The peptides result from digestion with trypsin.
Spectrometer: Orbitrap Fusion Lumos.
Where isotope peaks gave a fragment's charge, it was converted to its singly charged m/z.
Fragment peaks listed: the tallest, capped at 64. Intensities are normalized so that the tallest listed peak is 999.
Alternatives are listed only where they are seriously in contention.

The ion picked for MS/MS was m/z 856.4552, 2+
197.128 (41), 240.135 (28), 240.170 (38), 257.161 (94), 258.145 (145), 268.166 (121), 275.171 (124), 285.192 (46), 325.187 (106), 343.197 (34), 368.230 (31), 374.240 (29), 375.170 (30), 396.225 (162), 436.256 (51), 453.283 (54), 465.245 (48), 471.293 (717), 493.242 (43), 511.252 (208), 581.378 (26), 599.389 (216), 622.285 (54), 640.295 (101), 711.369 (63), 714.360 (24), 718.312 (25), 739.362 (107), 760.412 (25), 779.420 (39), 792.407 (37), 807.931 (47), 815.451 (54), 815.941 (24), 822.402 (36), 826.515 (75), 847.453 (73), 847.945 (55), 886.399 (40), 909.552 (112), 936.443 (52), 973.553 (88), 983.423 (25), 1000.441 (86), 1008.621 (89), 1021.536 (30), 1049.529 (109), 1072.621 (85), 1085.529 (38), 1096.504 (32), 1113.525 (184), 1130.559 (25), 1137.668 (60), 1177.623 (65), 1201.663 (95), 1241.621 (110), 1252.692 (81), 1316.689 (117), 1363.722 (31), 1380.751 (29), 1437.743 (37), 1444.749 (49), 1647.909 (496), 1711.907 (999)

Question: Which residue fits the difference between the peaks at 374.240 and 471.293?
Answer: Taking the difference yields 97.053, in agreement with proline (P), residue mass 97.053.

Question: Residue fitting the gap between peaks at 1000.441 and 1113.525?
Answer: The spacing comes out at 113.084. That corresponds to leucine or isoleucine (L/I), residue mass 113.084.

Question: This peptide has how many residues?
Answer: 15 residues long.

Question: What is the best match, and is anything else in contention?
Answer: {"PGLQDEVM[Oxidation]NIKPVQK": "firm, 99%"}

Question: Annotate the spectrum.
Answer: [(197.128, "int PV"), (240.170, "a3"), (257.161, "y2-H2O"), (258.145, "y2-NH3"), (268.166, "b3"), (275.171, "y2"), (325.187, "int PVQ"), (368.230, "a4"), (374.240, "y3"), (375.170, "int M[Oxidation]NI"), (396.225, "b4"), (453.283, "y4-H2O"), (471.293, "y4"), (493.242, "b5-H2O"), (511.252, "b5"), (599.389, "y5"), (622.285, "b6-H2O"), (640.295, "b6"), (711.369, "a7"), (714.360, "y12-NH3 2+"), (739.362, "b7"), (779.420, "y13 2+"), (807.931, "y14 2+"), (822.402, "b8-CH4SO"), (826.515, "y7"), (847.453, "p-H2O 2+"), (847.945, "p-NH3 2+"), (886.399, "b8"), (909.552, "y8-CH4SO"), (936.443, "b9-CH4SO"), (973.553, "y8"), (983.423, "b9-NH3"), (1000.441, "b9"), (1008.621, "y9-CH4SO"), (1049.529, "b10-CH4SO"), (1072.621, "y9"), (1085.529, "a10"), (1096.504, "b10-NH3"), (1113.525, "b10"), (1137.668, "y10-CH4SO"), (1177.623, "b11-CH4SO"), (1201.663, "y10"), (1241.621, "b11"), (1252.692, "y11-CH4SO"), (1316.689, "y11"), (1380.751, "y12-CH4SO"), (1437.743, "b13"), (1444.749, "y12"), (1711.907, "p")]